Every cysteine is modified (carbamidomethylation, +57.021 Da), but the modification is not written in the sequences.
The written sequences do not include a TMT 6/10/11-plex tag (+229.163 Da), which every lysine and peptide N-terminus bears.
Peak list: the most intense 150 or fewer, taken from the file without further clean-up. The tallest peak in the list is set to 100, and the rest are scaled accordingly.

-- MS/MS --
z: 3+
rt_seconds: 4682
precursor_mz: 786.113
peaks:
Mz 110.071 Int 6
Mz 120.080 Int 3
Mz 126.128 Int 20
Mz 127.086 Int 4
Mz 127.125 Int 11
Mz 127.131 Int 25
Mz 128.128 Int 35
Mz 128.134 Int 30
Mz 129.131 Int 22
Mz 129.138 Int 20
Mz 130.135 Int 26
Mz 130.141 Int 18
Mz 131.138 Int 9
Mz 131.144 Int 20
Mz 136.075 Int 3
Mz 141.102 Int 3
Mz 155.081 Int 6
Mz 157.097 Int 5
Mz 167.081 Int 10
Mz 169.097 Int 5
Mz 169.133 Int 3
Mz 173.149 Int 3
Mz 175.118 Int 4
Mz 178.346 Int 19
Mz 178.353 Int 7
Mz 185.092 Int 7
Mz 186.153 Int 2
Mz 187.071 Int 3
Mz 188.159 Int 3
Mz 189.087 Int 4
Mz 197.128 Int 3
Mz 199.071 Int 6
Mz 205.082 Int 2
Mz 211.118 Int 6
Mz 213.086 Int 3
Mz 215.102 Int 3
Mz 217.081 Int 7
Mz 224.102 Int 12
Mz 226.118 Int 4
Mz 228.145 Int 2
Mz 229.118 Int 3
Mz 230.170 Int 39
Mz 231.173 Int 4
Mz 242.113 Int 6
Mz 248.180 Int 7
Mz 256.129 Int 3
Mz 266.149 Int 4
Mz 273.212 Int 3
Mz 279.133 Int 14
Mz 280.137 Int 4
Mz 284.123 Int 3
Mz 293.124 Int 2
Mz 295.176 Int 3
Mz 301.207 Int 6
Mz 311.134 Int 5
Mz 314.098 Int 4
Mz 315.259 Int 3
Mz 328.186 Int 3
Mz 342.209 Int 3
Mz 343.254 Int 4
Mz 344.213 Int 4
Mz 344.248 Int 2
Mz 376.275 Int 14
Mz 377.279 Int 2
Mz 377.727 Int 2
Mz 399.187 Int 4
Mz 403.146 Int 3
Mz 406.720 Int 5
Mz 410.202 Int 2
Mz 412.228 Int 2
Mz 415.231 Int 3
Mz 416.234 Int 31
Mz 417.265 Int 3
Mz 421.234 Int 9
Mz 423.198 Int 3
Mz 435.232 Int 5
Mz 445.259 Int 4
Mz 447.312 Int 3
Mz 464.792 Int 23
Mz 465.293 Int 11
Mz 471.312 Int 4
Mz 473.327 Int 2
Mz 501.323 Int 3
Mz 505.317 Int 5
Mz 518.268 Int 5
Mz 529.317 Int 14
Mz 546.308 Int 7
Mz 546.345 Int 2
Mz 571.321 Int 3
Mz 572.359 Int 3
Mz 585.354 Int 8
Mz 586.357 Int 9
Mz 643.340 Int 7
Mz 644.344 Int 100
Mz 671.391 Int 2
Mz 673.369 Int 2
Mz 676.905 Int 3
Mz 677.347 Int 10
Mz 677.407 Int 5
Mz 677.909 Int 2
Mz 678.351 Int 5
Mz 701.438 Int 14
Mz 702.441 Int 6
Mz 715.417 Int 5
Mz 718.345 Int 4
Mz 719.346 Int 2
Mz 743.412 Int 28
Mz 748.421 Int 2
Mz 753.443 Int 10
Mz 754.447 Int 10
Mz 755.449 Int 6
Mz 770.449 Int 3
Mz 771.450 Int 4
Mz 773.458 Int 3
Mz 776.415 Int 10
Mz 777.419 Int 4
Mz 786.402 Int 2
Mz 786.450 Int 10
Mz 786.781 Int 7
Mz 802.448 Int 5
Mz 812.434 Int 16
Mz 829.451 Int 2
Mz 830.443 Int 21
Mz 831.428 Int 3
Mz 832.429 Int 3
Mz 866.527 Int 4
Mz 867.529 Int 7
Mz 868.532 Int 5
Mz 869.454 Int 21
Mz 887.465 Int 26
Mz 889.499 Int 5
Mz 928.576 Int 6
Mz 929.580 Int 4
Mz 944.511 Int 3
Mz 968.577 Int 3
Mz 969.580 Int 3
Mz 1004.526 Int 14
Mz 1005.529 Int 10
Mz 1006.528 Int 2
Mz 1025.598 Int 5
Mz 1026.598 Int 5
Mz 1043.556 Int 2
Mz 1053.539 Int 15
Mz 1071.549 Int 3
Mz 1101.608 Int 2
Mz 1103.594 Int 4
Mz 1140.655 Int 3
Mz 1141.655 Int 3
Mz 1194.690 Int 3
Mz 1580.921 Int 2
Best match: NTTMVLDVLPDARPVEK
Assignment confidence: very high, 99%
Mods: only the fixed ones
Calculated monoisotopic mass: 2355.3238 Da
Share of listed intensity explained: 40%
From protein: Up-regulator of cell proliferation (URGCP, Q8TCY9)
Location: 131-147
Taxon: Homo sapiens
Precursor neutral mass: 2355.317 Da
Order not shown by the fragments: P10-D11, A12-R13, P14-V15
Marked peaks:
- tag reporter, 126.128
- tag reporter, 127.125
- tag reporter, 127.131
- tag reporter, 128.128
- tag reporter, 128.134
- tag reporter, 129.131
- tag reporter, 129.138
- tag reporter, 130.135
- tag reporter, 130.141
- tag reporter, 131.138
- tag reporter, 131.144
- tag ion, 230.170
- tag ion 13C, 231.173
- b1, 344.213
- y1, 376.275
- y1 13C, 377.279
- a2, 417.265
- b2, 445.259
- y6 2+, 464.792
- y6 2+ 13C, 465.293
- y2, 505.317
- b3, 546.308
- y10 2+, 676.905
- b4, 677.347
- y10 2+ 13C, 677.407
- y10 2+ 13C2, 677.909
- b4 13C, 678.351
- y4, 701.438
- y4 13C, 702.441
- a5, 748.421
- b5, 776.415
- b5 13C, 777.419
- b6, 889.499
- y6, 928.576
- y6 13C, 929.580
- b7, 1004.526
- b7 13C, 1005.529
- b7 13C2, 1006.528
- y7-H2O, 1025.598
- y7-H2O 13C, 1026.598
- b8, 1103.594
- y8, 1140.655
- y8 13C, 1141.655
- y12, 1580.921

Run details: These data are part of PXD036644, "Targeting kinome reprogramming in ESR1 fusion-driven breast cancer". The study covers Homo sapiens and Mus musculus. The sample: material: patient-derived xenograft tumor; clinical group: ER-positive breast cancer; fraction: 05. Proteins were cut into peptides with trypsin. MS instrument: LTQ Orbitrap | fragmentation: HCD.